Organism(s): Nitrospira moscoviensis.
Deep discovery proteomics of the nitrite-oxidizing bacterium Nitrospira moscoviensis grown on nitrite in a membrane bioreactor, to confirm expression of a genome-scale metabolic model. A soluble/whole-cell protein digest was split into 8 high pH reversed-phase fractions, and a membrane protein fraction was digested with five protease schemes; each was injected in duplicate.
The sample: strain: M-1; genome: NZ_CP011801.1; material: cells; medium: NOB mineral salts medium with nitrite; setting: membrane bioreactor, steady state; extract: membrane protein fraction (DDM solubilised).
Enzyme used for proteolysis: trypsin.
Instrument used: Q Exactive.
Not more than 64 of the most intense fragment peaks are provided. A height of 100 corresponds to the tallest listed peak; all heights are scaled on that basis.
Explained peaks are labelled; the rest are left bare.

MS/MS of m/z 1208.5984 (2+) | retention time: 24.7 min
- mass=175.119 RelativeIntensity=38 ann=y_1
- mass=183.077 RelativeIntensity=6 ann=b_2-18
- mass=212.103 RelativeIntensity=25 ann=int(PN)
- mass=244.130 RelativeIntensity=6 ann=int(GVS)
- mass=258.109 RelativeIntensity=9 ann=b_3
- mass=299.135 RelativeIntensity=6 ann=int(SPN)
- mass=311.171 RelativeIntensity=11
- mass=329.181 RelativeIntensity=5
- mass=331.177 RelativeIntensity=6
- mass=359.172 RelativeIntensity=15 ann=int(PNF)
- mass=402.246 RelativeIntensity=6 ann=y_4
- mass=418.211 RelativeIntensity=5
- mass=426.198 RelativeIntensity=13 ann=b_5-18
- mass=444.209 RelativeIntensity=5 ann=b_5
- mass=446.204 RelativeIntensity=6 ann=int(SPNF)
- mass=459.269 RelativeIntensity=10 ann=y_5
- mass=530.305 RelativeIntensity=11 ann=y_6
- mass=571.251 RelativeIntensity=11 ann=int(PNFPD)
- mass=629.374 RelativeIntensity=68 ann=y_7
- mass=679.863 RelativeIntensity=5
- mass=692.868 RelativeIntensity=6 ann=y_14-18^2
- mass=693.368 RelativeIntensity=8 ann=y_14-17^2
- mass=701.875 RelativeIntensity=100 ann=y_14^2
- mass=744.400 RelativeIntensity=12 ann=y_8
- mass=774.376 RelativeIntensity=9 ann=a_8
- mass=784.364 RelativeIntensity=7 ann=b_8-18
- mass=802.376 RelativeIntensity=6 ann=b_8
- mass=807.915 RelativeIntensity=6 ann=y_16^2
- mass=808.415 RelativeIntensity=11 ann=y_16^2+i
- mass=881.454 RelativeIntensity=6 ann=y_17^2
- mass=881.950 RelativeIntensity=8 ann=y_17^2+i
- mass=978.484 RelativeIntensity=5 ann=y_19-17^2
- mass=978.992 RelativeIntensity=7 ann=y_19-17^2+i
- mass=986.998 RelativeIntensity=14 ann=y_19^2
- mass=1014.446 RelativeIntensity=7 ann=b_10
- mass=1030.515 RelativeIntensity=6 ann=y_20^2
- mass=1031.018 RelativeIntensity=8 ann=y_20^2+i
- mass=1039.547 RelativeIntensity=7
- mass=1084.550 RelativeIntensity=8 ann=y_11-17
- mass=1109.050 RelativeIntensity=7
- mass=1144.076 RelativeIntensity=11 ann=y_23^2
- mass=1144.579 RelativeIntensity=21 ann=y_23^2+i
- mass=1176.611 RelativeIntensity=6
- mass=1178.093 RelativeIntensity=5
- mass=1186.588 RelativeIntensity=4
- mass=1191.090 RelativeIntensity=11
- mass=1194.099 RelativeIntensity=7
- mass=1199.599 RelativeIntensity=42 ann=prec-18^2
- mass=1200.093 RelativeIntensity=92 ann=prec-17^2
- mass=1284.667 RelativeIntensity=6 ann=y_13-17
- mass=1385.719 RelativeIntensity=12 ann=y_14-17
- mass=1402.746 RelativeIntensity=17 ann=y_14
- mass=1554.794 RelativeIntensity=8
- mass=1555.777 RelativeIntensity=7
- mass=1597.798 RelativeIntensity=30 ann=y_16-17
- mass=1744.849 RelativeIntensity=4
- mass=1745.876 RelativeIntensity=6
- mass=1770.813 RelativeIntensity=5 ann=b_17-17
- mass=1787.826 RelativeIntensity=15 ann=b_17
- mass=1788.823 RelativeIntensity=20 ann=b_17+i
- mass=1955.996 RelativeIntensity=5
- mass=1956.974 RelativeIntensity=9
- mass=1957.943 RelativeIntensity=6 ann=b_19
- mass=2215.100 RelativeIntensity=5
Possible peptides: {"EAGVSPNFPDTSLSNRDVAGGGLR": "secure"}
Calculated mass: 2415.1779 Da | Precursor mass error: +1.8 ppm | Intensity explained: 86% | Cleavages seen: 13 of 23 | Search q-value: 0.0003 | Protein match: Peptidoglycan-associated protein (pal, A0A0K2GHI3) | Measured neutral mass: 2415.182 Da